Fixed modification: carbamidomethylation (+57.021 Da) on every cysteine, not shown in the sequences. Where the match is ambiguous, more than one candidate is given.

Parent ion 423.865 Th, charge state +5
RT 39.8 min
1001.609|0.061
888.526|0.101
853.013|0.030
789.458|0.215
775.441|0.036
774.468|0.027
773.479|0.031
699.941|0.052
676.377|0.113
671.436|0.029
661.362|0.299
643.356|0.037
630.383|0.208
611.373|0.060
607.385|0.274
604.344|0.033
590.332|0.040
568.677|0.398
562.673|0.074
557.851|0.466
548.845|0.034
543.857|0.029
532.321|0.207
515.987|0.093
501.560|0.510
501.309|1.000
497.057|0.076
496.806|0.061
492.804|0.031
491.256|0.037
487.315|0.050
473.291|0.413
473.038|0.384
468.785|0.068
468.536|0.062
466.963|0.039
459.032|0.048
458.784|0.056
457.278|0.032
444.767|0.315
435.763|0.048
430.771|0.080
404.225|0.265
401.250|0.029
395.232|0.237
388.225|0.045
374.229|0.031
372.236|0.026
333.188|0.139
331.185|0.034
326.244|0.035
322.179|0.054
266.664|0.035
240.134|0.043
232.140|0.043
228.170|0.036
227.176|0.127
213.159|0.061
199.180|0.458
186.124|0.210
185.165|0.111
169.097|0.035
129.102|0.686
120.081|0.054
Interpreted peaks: 232.140 = y_2 +GR, 333.188 = y_3 +T, 404.225 = y_4 +A, 532.321 = y_5 +K, 266.664 = y_5^2+, 661.362 = y_6 +E, 331.185 = y_6^2+, 789.458 = y_7 +K, 395.232 = y_7^2+, 888.526 = y_8 +V, 444.767 = y_8^2+, 607.385 = y_11^2+ +VIL, 671.436 = y_12^2+ +K, 699.941 = y_13^2+ +G, 466.963 = y_13^3+, 773.479 = y_14^2+ +F, 515.987 = y_14^3+, 568.677 = y_16^3+ +GT, 611.373 = y_17^3+ +K, 630.383 = y_18^3+ +G, 401.250 = y_19^5+ +L, 227.176 = b_2 +LL, 1001.609 = b_10, 501.309 = b_10^2+, 557.851 = b_11^2+ +I, 372.236 = b_11^3+, 643.356 = y_6-H2O, 322.179 = y_6-H2O^2+, 435.763 = y_8-H2O^2+, 548.845 = b_11-H2O^2+, 199.180 = a_2, 185.165 = int. VI-CO, 186.124 = int. GK, 213.159 = int. VI, 228.170 = int. KV, 326.244 = int. VIL, 457.278 = int. KEKA, 120.081 = immonium F
Possible peptides:
* LLGKGTFGKVILVKEKATGR (0.99)
Matched intensity: 66%
Cleavages seen: 17 of 19
Protein: RAC-alpha serine/threonine-protein kinase (AKT1, P31749)
Residues: 155-174
Species: Homo sapiens
Precursor neutral mass: 2114.289 Da
Order taken from the database: G5-T6, G19-R20

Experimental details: The sample originates from Homo sapiens. Digestion enzyme: trypsin. Fragmentation = HCD.